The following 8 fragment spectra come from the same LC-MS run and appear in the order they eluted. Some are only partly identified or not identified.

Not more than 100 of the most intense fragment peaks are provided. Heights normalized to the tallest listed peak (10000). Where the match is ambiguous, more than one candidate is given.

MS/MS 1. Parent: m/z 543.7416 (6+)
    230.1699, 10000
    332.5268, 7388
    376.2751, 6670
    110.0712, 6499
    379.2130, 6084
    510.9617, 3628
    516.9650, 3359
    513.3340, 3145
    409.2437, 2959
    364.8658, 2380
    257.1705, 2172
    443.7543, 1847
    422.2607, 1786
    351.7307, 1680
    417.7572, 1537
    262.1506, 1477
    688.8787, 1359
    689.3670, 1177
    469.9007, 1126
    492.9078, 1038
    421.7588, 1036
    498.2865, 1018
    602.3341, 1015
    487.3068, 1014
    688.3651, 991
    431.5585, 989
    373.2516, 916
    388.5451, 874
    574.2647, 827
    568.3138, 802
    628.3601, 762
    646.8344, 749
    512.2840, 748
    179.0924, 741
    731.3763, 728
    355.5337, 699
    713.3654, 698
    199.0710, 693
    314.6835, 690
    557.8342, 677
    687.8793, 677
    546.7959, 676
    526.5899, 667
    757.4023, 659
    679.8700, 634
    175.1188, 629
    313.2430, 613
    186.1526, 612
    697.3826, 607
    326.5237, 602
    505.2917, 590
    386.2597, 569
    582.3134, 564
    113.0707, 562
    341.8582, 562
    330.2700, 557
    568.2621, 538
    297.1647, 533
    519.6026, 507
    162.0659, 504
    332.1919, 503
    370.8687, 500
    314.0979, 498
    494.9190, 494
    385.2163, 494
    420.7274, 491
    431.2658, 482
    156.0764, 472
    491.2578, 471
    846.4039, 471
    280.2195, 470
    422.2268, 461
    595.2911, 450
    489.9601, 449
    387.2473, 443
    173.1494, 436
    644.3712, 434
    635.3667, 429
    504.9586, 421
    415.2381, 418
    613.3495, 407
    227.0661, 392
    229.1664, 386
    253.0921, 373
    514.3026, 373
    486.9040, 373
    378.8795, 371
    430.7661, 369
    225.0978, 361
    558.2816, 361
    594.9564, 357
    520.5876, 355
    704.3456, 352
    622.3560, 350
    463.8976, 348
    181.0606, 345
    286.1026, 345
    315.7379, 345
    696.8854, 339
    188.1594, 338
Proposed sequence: [+229.1629]-K[+229.1629]DDS[+79.9663]HS[+79.9663]AEDS[+79.9663]EDEK[+229.1629]EDHK[+229.1629] (0.98)
Protein's organism: Homo sapiens | Stretches of unproven order: K1-D2, S4-E11
Assigned peaks: 376.2751 [y1]; 513.3340 [y2]; 257.1705 [y2++]; 628.3601 [y3]; 314.6835 [y3++]; 757.4023 [y4]; 557.8342 [y5++]; 622.3560 [y6++]; 415.2381 [y6+++]; 679.8700 [y7++]; 351.7307 [b2++]; 409.2437 [b3++]; 613.3495 [y6-H2O++]; 443.7543 [b4-H3PO4++]; 512.2840 [b5-H3PO4++]; 602.3341 [int(DEK[+229.1629])]; 731.3763 [int(EDEK[+229.1629])]; 110.0712 [immonium H]; 230.1699 [intact tag]

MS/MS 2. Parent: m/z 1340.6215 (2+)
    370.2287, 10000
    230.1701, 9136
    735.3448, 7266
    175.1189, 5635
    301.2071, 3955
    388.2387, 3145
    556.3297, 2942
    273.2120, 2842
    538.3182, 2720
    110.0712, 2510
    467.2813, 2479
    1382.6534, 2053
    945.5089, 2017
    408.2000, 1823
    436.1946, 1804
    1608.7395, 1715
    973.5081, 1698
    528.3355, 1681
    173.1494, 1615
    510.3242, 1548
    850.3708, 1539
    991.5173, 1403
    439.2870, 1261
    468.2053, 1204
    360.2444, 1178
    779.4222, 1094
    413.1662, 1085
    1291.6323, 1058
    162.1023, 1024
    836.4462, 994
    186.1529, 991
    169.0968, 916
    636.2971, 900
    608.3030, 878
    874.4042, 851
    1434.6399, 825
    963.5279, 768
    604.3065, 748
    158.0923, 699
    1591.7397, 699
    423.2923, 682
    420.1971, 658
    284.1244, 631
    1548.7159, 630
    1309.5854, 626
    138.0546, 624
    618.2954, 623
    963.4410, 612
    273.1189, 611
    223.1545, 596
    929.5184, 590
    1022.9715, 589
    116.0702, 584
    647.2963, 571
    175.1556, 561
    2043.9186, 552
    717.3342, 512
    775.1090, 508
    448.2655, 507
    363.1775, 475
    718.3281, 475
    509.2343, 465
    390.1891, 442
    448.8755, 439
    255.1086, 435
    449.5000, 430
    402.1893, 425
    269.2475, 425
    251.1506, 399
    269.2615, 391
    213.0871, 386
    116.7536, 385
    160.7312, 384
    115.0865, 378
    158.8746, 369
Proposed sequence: [+229.1629]-AS[+79.9663]PAPGSGHPEGPGAHLDMNSLDR isolated at M+1 (0.99)
Protein's organism: Homo sapiens | Stretches of unproven order: P3-A4, P5-H9, P10-E11, G12-L17, N20-D23
Assigned peaks: 175.1189 [y1]; 604.3065 [y5]; 735.3448 [y6]; 850.3708 [y7]; 1382.6534 [y13]; 1608.7395 [y15]; 2043.9186 [y20]; 301.2071 [b1]; 468.2053 [b2]; 636.2971 [b4]; 158.0923 [y1-NH3]; 273.1189 [y2-NH3]; 717.3342 [y6-H2O]; 370.2287 [b2-H3PO4]; 467.2813 [b3-H3PO4]; 538.3182 [b4-H3PO4]; 779.4222 [b7-H3PO4]; 836.4462 [b8-H3PO4]; 973.5081 [b9-H3PO4]; 273.2120 [a1]; 608.3030 [a4]; 169.0968 [int(PA)]; 223.1545 [int(HL-CO)]; 251.1506 [int(HL)]; 284.1244 [int(PEG)]; 363.1775 [int(PGAH)]; 436.1946 [int(PGSGH)]; 509.2343 [int(PEGPGA)]; 110.0712 [immonium H]; 230.1701 [intact tag]

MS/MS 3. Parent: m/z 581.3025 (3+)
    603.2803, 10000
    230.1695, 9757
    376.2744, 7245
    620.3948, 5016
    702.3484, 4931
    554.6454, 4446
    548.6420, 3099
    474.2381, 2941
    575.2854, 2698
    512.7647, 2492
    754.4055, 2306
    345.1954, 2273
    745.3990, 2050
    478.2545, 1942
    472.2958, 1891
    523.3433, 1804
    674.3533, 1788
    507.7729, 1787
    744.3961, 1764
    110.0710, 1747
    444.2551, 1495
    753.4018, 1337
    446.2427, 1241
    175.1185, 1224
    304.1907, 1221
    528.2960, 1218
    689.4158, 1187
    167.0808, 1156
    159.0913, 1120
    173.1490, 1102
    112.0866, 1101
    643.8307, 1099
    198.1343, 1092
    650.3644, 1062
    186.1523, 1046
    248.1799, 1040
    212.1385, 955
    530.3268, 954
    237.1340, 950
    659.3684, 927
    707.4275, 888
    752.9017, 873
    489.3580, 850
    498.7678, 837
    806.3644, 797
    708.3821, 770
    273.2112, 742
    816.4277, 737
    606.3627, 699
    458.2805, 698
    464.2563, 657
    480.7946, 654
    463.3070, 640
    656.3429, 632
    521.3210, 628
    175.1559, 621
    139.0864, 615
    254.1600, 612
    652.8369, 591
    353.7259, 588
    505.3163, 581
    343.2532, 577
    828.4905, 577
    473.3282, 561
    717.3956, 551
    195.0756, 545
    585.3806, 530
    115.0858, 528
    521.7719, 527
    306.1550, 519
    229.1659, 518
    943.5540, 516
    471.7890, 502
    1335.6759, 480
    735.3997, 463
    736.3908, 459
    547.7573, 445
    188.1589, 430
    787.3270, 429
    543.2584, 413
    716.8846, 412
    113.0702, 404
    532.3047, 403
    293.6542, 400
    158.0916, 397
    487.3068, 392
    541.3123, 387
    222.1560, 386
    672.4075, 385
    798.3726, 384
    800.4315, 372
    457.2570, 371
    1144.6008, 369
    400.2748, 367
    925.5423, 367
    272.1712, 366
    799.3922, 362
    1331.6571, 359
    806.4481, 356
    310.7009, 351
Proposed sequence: [+229.1629]-DEEVPRS[+79.9663]PFK[+229.1629] (0.99)
Protein's organism: Homo sapiens | Specificity: one end was not made by the enzyme | Stretches of unproven order: P5-R6
Assigned peaks: 376.2744 [y1]; 523.3433 [y2]; 620.3948 [y3]; 310.7009 [y3++]; 345.1954 [b1]; 474.2381 [b2]; 603.2803 [b3]; 702.3484 [b4]; 478.2545 [b6++]; 689.4158 [y4-H3PO4]; 471.7890 [y6-H3PO4++]; 521.3210 [y7-H3PO4++]; 650.3644 [y9-H3PO4++]; 512.7647 [b7-H3PO4++]; 446.2427 [a2]; 575.2854 [a3]; 674.3533 [a4]; 548.6420 [prec-H3PO4+++]; 112.0866 [immonium R-NH3]; 230.1695 [intact tag]

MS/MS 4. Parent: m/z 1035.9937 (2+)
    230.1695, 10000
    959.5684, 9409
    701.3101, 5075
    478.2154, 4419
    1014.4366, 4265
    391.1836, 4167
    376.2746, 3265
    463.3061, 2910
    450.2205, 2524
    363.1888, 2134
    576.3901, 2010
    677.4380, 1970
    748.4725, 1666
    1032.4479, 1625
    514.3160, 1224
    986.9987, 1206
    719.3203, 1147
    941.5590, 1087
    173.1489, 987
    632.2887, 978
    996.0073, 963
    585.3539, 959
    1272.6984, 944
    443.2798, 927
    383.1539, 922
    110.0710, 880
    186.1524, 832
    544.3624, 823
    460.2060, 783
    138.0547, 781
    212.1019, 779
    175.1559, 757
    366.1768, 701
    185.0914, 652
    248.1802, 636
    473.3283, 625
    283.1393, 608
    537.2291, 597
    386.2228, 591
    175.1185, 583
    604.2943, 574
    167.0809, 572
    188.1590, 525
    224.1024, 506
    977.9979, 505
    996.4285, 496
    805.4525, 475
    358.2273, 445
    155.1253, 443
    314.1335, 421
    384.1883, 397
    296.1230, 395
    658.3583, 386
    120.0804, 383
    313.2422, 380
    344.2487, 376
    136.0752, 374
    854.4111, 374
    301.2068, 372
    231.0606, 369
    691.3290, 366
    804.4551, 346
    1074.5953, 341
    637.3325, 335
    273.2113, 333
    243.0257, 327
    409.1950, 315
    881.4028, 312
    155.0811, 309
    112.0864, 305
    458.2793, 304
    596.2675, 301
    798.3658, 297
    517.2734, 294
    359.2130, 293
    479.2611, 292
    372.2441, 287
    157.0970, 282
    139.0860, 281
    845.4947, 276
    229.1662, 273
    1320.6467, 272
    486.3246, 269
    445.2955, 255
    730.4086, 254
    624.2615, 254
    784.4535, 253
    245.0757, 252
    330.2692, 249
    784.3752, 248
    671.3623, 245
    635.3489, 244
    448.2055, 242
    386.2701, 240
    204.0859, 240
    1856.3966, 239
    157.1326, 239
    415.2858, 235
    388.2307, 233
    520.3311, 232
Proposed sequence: [+229.1629]-C[+57.0215]SPGS[+79.9663]PTDPNATLSK[+229.1629] isolated at M+1 (0.80); [+229.1629]-C[+57.0215]SPGSPT[+79.9663]DPNATLSK[+229.1629] isolated at M+1 (0.10)
The peaks do not settle the modification site.
Protein's organism: Homo sapiens
Assigned peaks (first sequence): 376.2746 [y1]; 463.3061 [y2]; 576.3901 [y3]; 677.4380 [y4]; 748.4725 [y5]; 959.5684 [y7]; 1074.5953 [y8]; 1272.6984 [y10]; 445.2955 [y2-H2O]; 845.4947 [y6-NH3]; 941.5590 [y7-H2O]; 671.3623 [y11-H3PO4++]; 283.1393 [int(PNA)]; 296.1230 [int(PTD-H2O)]; 314.1335 [int(PTD)]; 384.1883 [int(PNAT)]; 596.2675 [int(PTDPNA)]; 230.1695 [intact tag]

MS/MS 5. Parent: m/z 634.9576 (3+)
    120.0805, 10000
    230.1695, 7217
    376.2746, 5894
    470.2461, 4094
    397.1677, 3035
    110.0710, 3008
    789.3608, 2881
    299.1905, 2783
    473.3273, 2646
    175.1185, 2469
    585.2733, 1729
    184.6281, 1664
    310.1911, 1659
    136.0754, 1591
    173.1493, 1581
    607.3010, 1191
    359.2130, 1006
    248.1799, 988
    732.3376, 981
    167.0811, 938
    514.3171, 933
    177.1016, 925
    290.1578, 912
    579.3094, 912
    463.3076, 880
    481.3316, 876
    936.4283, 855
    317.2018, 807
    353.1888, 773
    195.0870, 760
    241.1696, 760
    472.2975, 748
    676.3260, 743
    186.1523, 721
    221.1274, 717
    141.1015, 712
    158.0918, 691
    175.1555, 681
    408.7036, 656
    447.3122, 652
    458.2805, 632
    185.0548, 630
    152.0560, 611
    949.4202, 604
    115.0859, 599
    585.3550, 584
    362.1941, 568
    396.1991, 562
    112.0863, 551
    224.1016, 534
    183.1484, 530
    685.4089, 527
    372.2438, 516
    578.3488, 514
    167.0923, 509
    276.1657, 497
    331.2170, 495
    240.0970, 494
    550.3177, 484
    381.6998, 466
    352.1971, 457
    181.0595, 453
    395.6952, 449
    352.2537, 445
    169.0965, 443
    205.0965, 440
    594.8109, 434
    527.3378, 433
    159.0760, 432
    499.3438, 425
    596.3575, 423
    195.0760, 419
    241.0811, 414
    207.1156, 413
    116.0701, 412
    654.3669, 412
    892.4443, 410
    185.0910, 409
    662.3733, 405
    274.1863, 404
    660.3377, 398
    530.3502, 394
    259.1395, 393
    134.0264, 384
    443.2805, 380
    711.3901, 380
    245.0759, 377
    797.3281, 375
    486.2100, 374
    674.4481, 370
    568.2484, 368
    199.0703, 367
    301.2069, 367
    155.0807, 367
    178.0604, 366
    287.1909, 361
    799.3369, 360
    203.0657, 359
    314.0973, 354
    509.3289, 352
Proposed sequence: [+229.1629]-S[+79.9663]PISN[+0.9840]GTFGFDGHTR (0.90)
Protein's organism: Homo sapiens | Stretches of unproven order: P2-I3, S4-T7
Assigned peaks: 175.1185 [y1]; 276.1657 [y2]; 207.1156 [y3++]; 470.2461 [y4]; 585.2733 [y5]; 732.3376 [y6]; 789.3608 [y7]; 936.4283 [y8]; 397.1677 [b1]; 607.3010 [b3]; 158.0918 [y1-NH3]; 259.1395 [y2-NH3]; 396.1991 [y3-NH3]; 568.2484 [y5-NH3]; 509.3289 [b3-H3PO4]; 596.3575 [b4-H3PO4]; 676.3260 [b4-H2O]; 711.3901 [b5-H3PO4]; 949.4202 [b7-H2O]; 579.3094 [a3]; 110.0710 [immonium H]; 112.0863 [immonium R-NH3]; 120.0805 [immonium F]; 230.1695 [intact tag]

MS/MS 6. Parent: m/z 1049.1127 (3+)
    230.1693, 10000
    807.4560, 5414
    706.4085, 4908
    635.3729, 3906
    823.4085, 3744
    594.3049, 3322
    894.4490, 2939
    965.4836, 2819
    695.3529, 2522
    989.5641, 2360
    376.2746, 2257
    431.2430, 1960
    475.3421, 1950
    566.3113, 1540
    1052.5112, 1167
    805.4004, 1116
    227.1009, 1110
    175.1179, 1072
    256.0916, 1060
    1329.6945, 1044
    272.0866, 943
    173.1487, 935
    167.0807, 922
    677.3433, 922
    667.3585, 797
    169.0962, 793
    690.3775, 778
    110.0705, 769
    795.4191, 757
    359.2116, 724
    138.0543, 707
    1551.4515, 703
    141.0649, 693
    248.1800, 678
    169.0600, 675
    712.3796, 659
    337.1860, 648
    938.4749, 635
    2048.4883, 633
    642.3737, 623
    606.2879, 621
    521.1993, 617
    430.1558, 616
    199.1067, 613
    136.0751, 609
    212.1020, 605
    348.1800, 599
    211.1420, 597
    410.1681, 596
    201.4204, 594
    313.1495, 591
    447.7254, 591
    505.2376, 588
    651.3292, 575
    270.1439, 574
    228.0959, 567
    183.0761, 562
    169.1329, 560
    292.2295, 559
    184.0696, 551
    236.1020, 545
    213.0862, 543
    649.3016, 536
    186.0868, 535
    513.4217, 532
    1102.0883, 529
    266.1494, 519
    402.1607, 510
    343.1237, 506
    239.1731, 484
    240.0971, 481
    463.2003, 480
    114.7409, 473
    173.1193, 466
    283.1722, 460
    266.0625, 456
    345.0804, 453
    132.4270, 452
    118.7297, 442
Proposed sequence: [+229.1629]-GGSYTQAASSDS[+79.9663]AQGS[+79.9663]DVS[+79.9663]LTAC[+57.0215]K[+229.1629]V (0.30); [+229.1629]-GGSYTQAASS[+79.9663]DSAQGS[+79.9663]DVS[+79.9663]LTAC[+57.0215]K[+229.1629]V (0.30); [+229.1629]-GGSYTQAASS[+79.9663]DS[+79.9663]AQGSDVS[+79.9663]LTAC[+57.0215]K[+229.1629]V (0.20)
The peaks do not settle the modification site.
Assigned peaks (first sequence): 475.3421 [y2]; 635.3729 [y3]; 706.4085 [y4]; 807.4560 [y5]; 431.2430 [b3]; 594.3049 [b4]; 695.3529 [b5]; 823.4085 [b6]; 894.4490 [b7]; 965.4836 [b8]; 1052.5112 [b9]; 989.5641 [y7-H3PO4]; 677.3433 [b5-H2O]; 805.4004 [b6-H2O]; 566.3113 [a4]; 667.3585 [a5]; 795.4191 [a6]; 186.0868 [int(QG)]; 690.3775 [int(TAC[+57.0215]K[+229.1629])]; 136.0751 [immonium Y]; 230.1693 [intact tag]

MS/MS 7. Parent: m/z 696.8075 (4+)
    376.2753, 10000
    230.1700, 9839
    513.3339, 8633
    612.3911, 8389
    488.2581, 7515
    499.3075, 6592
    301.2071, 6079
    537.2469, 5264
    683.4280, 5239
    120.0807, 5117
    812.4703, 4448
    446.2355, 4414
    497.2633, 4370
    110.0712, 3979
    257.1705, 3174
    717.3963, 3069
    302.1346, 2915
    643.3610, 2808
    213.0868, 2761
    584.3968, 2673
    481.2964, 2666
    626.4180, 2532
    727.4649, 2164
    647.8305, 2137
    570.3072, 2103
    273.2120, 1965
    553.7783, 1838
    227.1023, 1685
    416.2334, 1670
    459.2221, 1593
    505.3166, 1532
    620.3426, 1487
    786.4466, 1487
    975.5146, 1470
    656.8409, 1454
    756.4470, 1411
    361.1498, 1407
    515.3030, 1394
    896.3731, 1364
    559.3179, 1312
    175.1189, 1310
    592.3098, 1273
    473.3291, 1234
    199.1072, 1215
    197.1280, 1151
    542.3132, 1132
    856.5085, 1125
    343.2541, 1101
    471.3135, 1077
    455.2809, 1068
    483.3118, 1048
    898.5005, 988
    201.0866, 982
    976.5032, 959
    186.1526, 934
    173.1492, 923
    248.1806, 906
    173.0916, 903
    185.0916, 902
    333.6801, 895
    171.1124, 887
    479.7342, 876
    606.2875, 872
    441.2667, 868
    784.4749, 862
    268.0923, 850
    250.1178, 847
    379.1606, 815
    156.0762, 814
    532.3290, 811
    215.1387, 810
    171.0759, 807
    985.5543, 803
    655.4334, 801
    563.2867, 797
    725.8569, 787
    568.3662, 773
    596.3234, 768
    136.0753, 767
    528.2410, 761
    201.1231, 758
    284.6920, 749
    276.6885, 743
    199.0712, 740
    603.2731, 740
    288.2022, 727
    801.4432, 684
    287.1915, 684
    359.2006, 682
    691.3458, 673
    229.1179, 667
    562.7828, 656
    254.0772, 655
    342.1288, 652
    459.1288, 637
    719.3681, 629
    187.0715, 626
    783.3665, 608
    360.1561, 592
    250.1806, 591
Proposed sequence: [+229.1629]-APTLAELDS[+79.9663]S[+79.9663]ES[+79.9663]EEETLHK[+229.1629] (0.95)
Protein's organism: Homo sapiens | Stretches of unproven order: P2-T3, L7-E13
Assigned peaks: 376.2753 [y1]; 513.3339 [y2]; 257.1705 [y2++]; 626.4180 [y3]; 727.4649 [y4]; 856.5085 [y5]; 985.5543 [y6]; 301.2071 [b1]; 499.3075 [b3]; 612.3911 [b4]; 683.4280 [b5]; 812.4703 [b6]; 592.3098 [y8-H3PO4++]; 481.2964 [b3-H2O]; 273.2120 [a1]; 471.3135 [a3]; 584.3968 [a4]; 655.4334 [a5]; 784.4749 [a6]; 110.0712 [immonium H]; 230.1700 [intact tag]

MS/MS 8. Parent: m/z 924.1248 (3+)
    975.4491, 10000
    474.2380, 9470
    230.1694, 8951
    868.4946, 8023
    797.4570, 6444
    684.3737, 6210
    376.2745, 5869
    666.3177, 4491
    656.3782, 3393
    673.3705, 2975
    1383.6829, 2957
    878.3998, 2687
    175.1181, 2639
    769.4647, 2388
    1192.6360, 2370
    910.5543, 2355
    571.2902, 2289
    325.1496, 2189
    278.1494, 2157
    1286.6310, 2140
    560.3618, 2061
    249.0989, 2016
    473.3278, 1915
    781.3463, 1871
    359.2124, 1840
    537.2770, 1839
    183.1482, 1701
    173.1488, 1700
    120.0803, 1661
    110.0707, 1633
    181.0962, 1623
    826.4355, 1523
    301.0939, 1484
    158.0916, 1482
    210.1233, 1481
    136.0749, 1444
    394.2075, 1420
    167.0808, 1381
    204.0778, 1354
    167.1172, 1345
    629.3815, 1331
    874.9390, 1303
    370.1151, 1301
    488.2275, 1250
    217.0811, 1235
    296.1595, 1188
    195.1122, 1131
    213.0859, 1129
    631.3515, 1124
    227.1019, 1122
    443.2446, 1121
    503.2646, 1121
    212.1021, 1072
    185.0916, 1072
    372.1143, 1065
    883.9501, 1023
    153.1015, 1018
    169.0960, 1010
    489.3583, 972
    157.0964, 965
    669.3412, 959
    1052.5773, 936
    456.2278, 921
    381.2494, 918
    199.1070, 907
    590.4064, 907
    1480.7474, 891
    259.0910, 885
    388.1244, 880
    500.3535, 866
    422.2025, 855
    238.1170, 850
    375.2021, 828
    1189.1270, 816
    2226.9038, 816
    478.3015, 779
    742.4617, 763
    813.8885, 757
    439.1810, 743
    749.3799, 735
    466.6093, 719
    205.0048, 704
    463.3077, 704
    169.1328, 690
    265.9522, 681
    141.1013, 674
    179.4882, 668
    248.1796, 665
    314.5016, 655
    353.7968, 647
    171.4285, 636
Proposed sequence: [+229.1629]-EDPILAPSGT[+79.9663]PPPTIPPDETFGGR (0.95)
Protein's organism: Homo sapiens | Specificity: one end was not made by the enzyme | Stretches of unproven order: P7-S8, G9-T10, P13-I15, T20-G23
Assigned peaks: 175.1181 [y1]; 537.2770 [y5]; 666.3177 [y6]; 781.3463 [y7]; 878.3998 [y8]; 975.4491 [y9]; 488.2275 [y9++]; 1286.6310 [y12]; 1383.6829 [y13]; 1480.7474 [y14]; 359.2124 [b1]; 474.2380 [b2]; 571.2902 [b3]; 684.3737 [b4]; 797.4570 [b5]; 868.4946 [b6]; 1052.5773 [b8]; 158.0916 [y1-NH3]; 325.1496 [y6-NH3++]; 456.2278 [b2-H2O]; 1192.6360 [b10-H3PO4]; 656.3782 [a4]; 769.4647 [a5]; 141.1013 [int(AP-CO)]; 157.0964 [int(PS-CO)]; 167.0808 [int(PS-H2O)]; 167.1172 [int(PP-CO)]; 169.0960 [int(AP)]; 181.0962 [int(PT-H2O)]; 185.0916 [int(PS)]; 195.1122 [int(PP)]; 199.1070 [int(PT)]; 213.0859 [int(DP)]; 278.1494 [int(PPT-H2O)]; 296.1595 [int(PPT)]; 439.1810 [int(PPDE)]; 120.0803 [immonium F]; 230.1694 [intact tag]

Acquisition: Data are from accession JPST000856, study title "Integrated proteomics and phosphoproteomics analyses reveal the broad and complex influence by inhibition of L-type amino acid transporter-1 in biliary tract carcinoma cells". Sample: Homo sapiens. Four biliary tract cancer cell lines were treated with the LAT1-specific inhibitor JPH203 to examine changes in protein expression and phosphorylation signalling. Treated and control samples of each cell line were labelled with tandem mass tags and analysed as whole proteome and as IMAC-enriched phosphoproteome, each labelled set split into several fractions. Sample conditions: strain: HuCCT1; material: biliary tract cancer cells; extract: IMAC phosphopeptide enrichment. Protease: trypsin. The data come from Q Exactive.